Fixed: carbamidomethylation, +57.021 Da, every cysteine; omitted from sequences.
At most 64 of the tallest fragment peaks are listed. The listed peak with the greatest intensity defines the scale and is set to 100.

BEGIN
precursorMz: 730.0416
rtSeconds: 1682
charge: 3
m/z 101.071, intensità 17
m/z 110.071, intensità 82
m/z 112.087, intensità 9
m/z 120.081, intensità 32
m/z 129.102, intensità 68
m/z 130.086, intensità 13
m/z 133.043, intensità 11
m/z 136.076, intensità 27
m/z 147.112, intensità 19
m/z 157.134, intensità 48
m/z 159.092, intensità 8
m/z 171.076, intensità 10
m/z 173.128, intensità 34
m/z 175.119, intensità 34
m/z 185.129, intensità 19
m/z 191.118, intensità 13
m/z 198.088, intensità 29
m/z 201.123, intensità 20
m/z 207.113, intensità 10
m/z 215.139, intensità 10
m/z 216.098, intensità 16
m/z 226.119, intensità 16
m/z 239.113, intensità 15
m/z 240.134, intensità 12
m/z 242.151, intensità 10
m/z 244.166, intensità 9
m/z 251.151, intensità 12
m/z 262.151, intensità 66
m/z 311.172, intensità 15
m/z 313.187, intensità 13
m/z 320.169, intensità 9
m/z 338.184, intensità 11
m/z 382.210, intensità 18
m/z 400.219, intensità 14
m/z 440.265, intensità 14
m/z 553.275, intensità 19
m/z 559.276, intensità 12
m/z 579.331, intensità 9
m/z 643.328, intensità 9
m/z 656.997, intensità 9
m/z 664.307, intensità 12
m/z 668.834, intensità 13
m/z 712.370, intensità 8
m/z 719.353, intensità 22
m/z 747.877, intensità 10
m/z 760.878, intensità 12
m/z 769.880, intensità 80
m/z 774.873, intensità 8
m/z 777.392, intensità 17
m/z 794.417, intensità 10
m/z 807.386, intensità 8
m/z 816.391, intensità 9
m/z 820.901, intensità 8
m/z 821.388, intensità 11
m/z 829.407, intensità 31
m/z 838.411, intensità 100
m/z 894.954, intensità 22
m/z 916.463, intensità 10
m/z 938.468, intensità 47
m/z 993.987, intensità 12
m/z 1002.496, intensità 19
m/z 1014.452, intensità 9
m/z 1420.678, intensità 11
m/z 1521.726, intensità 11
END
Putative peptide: ALQSIHTTSTSQRLWSESR - 0.99
Modifications: none; Elemental formula: C92H150N30O32; Calculated monoisotopic mass: 2187.1032 Da; Mass error: -0.1 ppm; Explained intensity: 68%; Observed mass: 2187.103 Da
Explained peaks: imm Q at 101.071; imm H at 110.071; imm R-NH3 at 112.087; a2 at 157.134; imm W at 159.092; internal-SI-CO at 173.128; y1 at 175.119; b2 at 185.129; internal-QS-H2O at 198.088; internal-SI at 201.123; internal-QS at 216.098; internal-HT at 239.113; internal-LQ at 242.151; internal-IH at 251.151; y2 at 262.151; b3 at 313.187; internal-SIH at 338.184; b4-H2O at 382.210; b4 at 400.219; y5 at 664.307; y11^2 at 668.834; y12^2 at 719.353; y13-H2O^2 at 760.878; y13^2 at 769.880; y6 at 777.392; y14-H2O^2 at 829.407; y14^2 at 838.411; y15^2 at 894.954; y7-NH3 at 916.463; y16^2 at 938.468; y17-NH3^2 at 993.987; y17^2 at 1002.496; y12-NH3 at 1420.678; y13-NH3 at 1521.726

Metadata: Sample details: run type: standard. The fragments were produced by HCD. These are synthetic peptides, not a digest.